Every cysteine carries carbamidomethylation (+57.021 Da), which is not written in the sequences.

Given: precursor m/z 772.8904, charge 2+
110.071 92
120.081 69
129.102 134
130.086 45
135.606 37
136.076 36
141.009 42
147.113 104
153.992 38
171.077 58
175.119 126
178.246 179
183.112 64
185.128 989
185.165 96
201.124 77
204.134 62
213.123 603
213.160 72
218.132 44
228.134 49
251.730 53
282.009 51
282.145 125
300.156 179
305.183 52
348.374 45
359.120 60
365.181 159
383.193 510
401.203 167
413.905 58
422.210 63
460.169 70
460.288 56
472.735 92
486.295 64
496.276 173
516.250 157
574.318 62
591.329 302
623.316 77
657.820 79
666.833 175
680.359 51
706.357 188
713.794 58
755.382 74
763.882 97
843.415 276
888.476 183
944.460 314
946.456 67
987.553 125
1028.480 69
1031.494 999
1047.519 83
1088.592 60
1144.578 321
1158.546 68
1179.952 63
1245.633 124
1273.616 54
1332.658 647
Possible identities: {"[+26.0157]-SVSTISTHDMATLR": "80%"}
Observed mass: 1543.766 Da
Fragment ions: 175.119 [y1], 460.288 [y4], 591.329 [y5], 706.357 [y6], 843.415 [y7], 422.210 [y7(2+)], 944.460 [y8], 472.735 [y8(2+)], 1031.494 [y9], 516.250 [y9(2+)], 1144.578 [y10], 1245.633 [y11], 623.316 [y11(2+)], 1332.658 [y12], 666.833 [y12(2+)], 213.123 [b2], 300.156 [b3], 401.203 [b4], 282.145 [b3-H2O], 383.193 [b4-H2O], 496.276 [b5-H2O], 185.128 [a2], 763.882 [prec-H2O(2+)], 183.112 [IS-H2O internal], 201.124 [IS internal], 110.071 [imm(H)]

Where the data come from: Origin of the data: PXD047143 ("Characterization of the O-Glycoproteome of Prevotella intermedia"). The sample was prepared from Prevotella intermedia ATCC 25611 = DSM 20706. The sample: strain: ATCC 25611. Proteolysis: trypsin. The data come from Orbitrap Fusion Lumos.